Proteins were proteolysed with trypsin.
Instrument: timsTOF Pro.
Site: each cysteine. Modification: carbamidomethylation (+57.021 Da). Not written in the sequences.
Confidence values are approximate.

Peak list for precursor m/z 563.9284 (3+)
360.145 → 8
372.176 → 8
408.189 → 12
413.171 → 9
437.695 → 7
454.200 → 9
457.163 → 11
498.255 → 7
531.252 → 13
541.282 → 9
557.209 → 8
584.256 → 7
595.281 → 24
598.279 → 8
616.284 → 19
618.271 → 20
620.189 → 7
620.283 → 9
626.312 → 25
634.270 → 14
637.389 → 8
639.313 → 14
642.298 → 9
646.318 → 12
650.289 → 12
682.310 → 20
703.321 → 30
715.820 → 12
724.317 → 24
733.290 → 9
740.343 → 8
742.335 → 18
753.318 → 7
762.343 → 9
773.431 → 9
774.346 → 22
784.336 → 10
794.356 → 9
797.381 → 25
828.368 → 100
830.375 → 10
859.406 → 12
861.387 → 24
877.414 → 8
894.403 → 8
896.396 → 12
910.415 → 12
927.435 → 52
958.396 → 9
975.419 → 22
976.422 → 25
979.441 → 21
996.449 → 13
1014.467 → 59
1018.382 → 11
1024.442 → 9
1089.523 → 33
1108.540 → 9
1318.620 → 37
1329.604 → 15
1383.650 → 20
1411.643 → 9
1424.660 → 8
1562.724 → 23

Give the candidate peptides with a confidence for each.
ELEETLNSASAHNM(+15.99)K
Probability: 0.99
Competing matches: none found

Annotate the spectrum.
408.189 y3+ | 616.284 y5+ | 703.321 y6+ | 774.346 y7+ | 861.387 y8+ | 975.419 y9+ | 595.281 y11++ | 1318.620 y12+ | 724.317 y13++ | 372.176 b3+ | 639.313 y6-CH4SO+ | 797.381 y8-CH4SO+ | 958.396 y9-NH3+ | 1383.650 y13-CH4SO+ | 715.820 y13-NH3++ | 584.256 b5-H2O+ | 976.422 y9+ isotope

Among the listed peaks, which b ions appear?
b3.

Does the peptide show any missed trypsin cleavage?
There are none.